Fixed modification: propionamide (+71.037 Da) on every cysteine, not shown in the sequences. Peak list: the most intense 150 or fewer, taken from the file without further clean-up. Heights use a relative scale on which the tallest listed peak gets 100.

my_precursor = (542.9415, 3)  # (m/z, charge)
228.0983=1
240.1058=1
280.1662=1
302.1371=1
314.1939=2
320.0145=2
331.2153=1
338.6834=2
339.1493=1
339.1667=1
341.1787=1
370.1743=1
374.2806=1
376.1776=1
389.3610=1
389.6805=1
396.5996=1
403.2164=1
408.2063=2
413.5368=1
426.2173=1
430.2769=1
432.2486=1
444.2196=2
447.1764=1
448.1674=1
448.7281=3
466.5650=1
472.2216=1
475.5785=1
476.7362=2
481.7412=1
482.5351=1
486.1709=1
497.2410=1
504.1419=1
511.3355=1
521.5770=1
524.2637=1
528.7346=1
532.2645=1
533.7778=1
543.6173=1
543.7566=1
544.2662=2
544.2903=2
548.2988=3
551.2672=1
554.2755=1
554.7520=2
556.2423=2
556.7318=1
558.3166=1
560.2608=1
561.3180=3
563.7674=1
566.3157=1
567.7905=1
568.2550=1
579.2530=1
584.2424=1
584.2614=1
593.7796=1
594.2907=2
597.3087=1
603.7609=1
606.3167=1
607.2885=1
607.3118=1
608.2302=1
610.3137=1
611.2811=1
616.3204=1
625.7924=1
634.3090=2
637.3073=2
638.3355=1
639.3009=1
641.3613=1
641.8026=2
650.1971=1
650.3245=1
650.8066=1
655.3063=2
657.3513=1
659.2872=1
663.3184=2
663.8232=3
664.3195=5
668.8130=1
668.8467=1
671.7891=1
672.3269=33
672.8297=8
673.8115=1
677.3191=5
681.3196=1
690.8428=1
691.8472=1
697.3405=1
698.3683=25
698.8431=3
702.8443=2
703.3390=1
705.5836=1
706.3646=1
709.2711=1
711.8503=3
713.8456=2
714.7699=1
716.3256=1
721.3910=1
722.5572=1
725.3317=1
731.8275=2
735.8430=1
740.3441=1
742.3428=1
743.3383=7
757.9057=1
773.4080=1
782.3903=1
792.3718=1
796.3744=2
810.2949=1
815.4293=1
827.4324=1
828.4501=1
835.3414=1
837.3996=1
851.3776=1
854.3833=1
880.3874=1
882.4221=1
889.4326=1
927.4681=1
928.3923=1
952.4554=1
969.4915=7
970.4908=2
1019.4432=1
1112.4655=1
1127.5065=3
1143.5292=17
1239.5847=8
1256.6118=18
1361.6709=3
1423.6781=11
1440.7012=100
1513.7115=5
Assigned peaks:
- 331.2153: y2
- 698.3683: y5
- 969.4915: y8
- 1143.5292: y9
- 1256.6118: y10
- 672.3269: y11^2
- 1440.7012: y12
- 314.1939: y2-17
- 341.1787: y5-17^2
- 796.3744: y6-17
- 952.4554: y8-17
- 476.7362: y8-17^2
- 1239.5847: y10-17
- 663.3184: y11-18^2
- 1423.6781: y12-17
- 711.8503: y12-18^2
- 697.3405: b7-18
- 472.2216: int. PSLC
- 672.8297: y11^2 M+1
- 970.4908: y8 M+1
Putative IDs:
* SVPSLCGVDHTERR (99%)
Formula: C66H111N23O23S
Mass error: +5.1 ppm
Species: Homo sapiens

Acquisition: In terms of species, the sample is from Homo sapiens. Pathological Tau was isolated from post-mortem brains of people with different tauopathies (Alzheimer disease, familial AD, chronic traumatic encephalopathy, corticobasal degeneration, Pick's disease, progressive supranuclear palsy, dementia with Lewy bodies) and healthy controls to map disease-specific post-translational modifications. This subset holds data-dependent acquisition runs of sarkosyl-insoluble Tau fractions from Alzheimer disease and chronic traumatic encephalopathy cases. Recorded for this sample: material: cerebral cortex; clinical group: chronic traumatic encephalopathy; extract: sarkosyl-insoluble fraction. The sample was digested using trypsin. The mass spectrometer used for acquisition was timsTOF Pro.